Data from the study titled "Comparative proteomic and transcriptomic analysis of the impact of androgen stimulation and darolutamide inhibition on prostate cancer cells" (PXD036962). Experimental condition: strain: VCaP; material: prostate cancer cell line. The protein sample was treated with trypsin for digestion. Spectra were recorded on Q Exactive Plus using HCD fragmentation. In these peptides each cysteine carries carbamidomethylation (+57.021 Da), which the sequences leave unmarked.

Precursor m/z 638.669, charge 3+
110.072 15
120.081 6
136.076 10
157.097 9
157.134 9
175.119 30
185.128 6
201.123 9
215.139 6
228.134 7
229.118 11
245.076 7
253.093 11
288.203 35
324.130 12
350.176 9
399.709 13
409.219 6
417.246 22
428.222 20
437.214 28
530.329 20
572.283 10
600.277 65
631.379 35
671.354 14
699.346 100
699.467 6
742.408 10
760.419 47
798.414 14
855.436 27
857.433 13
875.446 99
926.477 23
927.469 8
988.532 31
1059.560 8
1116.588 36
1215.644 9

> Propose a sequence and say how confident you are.
HDALYVVGALDETLELR
Confidence in the match: 99%

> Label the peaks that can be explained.
175.119 (y(1)) | 288.203 (y(2)) | 417.246 (y(3)) | 530.329 (y(4)) | 631.379 (y(5)) | 760.419 (y(6)) | 875.446 (y(7)) | 988.532 (y(8)) | 1059.560 (y(9)) | 1116.588 (y(10)) | 253.093 (b(2)) | 324.130 (b(3)) | 437.214 (b(4)) | 600.277 (b(5)) | 699.346 (b(6)) | 350.176 (b(6)++) | 798.414 (b(7)) | 399.709 (b(7)++) | 855.436 (b(8)) | 428.222 (b(8)++) | 926.477 (b(9)) | 742.408 (y(6)-H2O) | 857.433 (y(7)-H2O) | 409.219 (a(4)) | 572.283 (a(5)) | 671.354 (a(6)) | 157.097 (internal VG) | 157.134 (internal AL-CO) | 185.128 (internal AL) | 201.123 (internal LD-CO) | 215.139 (internal TL) | 228.134 (internal VGA) | 229.118 (internal LD) | 245.076 (internal DE) | 110.072 (H immonium) | 136.076 (Y immonium)

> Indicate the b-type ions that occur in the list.
b2, b3, b4, b5, b6, b7, b8 and b9.

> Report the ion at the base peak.
m/z 699.346, ion b(6), the first 6 residues (HDALYV), charge 1+.

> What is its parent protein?
Disco-interacting protein 2 homolog B (DIP2B, Q9P265), residues 1454 to 1470.

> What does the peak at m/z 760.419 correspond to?
The ion y(6) gives the peak at m/z 760.419; it corresponds to the last 6 residues (ETLELR), charge 1+.